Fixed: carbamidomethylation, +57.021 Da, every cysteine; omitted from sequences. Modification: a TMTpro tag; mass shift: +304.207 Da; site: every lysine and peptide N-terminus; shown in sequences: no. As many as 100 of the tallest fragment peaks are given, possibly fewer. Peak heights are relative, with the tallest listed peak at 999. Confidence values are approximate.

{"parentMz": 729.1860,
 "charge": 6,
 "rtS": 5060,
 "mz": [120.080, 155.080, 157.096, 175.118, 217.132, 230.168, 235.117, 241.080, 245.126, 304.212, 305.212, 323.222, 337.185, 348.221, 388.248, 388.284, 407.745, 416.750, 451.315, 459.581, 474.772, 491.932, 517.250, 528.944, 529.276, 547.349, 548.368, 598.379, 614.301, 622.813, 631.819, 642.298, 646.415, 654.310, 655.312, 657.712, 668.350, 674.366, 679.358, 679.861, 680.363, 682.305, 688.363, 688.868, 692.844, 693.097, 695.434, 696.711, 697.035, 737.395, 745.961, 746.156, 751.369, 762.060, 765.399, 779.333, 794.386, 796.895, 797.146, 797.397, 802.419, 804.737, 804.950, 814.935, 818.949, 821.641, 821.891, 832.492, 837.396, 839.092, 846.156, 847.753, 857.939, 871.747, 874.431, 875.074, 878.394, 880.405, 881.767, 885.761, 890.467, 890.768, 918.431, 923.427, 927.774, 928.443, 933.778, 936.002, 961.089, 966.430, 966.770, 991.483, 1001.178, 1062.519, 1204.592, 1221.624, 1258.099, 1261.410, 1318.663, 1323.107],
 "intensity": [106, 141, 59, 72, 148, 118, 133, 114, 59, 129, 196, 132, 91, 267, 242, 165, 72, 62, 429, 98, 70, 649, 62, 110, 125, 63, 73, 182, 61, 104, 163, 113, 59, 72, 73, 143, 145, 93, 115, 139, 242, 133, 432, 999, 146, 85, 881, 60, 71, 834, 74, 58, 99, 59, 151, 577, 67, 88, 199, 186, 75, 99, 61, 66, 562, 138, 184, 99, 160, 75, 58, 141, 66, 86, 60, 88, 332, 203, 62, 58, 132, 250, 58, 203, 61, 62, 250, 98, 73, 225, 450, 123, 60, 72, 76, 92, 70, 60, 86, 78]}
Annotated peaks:
451.315 y1
598.379 y2
695.434 y3
348.221 y3^2
832.492 y4
416.750 y4^2
688.868 y8^2
459.581 y8^3
737.395 y9^2
491.932 y9^3
779.333 b4
878.394 b5
991.483 b6
1204.592 b8
818.949 b9^2
936.002 b11^2
751.369 b14^3
794.386 b15^3
837.396 b16^3
880.405 b17^3
923.427 b18^3
966.430 b19^3
680.363 y8-17^2
217.132 int PF-28
235.117 int PH
245.126 int PF
547.349 int NK
642.298 int PPFYH
646.415 int VNK
682.305 int PFYHH
120.080 immonium F
305.212 tag ion
966.770 b19^3 isotope
Top hit: EDDDVIVNKPHVS[+79.9663]DEEEEEPPFYHHPFK
ID confidence: firm, 98%
Modified residues: phosphorylation on S13
Calculated mass: 4369.1038 Da
Precursor error: -7.2 ppm
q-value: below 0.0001

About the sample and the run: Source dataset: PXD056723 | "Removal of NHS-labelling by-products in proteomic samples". Organisms in this study: Homo sapiens and Bos taurus. Sample details: strain: Expi293; material: cell line tryptic peptides; treatment: pooled quench conditions; extract: phosphopeptide enriched (Zr IMAC); pooled channels: Tris, hydroxylamine, methylamine quench. Digested with trypsin. Recorded with HCD fragmentation (instrument: Orbitrap Ascend).